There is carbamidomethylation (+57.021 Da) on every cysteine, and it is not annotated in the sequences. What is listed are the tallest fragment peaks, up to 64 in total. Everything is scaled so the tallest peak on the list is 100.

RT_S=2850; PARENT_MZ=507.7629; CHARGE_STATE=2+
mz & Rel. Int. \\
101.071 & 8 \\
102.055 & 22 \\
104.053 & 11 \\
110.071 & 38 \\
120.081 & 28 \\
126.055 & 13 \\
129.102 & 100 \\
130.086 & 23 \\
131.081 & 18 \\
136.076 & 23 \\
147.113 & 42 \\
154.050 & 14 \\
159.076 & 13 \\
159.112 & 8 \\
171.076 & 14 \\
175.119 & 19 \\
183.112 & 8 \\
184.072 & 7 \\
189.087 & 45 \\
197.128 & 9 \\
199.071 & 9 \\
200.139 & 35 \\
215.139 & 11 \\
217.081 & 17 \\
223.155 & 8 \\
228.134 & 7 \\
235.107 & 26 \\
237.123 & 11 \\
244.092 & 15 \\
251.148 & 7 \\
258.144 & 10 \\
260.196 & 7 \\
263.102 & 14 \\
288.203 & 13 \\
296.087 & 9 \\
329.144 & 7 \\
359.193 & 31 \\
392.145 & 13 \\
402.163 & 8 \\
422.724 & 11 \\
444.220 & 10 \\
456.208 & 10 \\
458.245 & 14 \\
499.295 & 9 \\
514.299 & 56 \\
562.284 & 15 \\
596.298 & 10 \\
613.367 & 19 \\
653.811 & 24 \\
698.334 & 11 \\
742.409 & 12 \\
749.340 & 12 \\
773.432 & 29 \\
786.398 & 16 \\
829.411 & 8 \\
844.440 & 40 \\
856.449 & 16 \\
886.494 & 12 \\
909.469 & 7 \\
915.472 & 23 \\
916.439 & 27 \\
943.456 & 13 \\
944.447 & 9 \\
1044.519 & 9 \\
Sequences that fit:
#1 SANEVPELR (secure, 99%)
Modified residues: none; Calculated monoisotopic mass: 1013.5142 Da; Precursor mass error: -2.9 ppm; Cleavages seen: 6 of 8; Order taken from the database: S1-A2, P6-E7
Fragment matches: immonium E 102.055 | a2 131.081 | b2 159.076 | y1 175.119 | y2 288.203 | b4 402.163 | y4 514.299 | y5 613.367 | y6 742.409 | y7 856.449

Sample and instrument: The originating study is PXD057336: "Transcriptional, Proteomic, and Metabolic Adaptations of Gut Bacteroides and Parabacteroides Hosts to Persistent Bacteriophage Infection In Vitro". The proteins underwent trypsin digestion. Data were collected with HCD fragmentation on Orbitrap Exploris 480.